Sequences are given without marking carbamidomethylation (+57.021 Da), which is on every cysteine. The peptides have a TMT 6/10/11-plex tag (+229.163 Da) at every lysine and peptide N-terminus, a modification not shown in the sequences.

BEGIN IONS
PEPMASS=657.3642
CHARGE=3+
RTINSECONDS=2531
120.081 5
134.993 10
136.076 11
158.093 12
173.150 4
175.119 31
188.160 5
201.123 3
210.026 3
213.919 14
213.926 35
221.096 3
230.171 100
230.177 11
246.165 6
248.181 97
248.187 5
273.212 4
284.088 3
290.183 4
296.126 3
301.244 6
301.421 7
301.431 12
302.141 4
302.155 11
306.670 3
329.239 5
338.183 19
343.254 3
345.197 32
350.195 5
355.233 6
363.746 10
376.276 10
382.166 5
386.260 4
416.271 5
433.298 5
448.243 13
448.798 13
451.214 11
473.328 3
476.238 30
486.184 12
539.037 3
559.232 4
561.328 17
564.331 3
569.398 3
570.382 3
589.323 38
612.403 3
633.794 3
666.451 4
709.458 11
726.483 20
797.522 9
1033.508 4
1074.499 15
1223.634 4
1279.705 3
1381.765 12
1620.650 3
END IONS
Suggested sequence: DMLPSEGDVAPPKR
Chance of being right: 0.99
Runners-up: none
Modifications: only the fixed ones | Molecular formula: C80[13C]8H146N20[15N]2O26S | Explained intensity: 51% | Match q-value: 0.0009 | Source protein: Capping protein inhibiting regulator of actin like (Cracdl, E9Q3M9) | Organism: Mus musculus | Observed mass: 1969.071 Da
Annotation:
| m/z | ion |
|---|---|
| 158.093 | y1-17 |
| 175.119 | y1 |
| 230.171 | whole tag |
| 345.197 | b1 |
| 355.233 | y4-17^2 |
| 363.746 | y4^2 |
| 448.243 | a2 |
| 448.798 | y6^2 |
| 476.238 | b2 |
| 486.184 | int PSEGD |
| 561.328 | a3 |
| 589.323 | b3 |
| 612.403 | y3-17 |
| 709.458 | y4-17 |
| 726.483 | y4 |
| 797.522 | y5 |
| 1074.499 | b8 |
| 1381.765 | y11 |

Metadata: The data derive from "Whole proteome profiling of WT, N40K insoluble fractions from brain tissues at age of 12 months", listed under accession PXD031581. Sample: Mus musculus. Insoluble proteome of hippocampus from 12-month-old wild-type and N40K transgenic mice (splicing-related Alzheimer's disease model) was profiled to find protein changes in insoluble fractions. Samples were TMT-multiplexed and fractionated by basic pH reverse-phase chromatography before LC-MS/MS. Experimental condition: run type: fraction series; material: hippocampus; time: 12 months of age; extract: RIPA-insoluble fraction (8 M urea, 2% SDS); tmt mix: wild type and N40K transgenic; fraction: 36. The proteins were cleaved with trypsin. The instrument was Q Exactive HF, and the fragmentation method was HCD.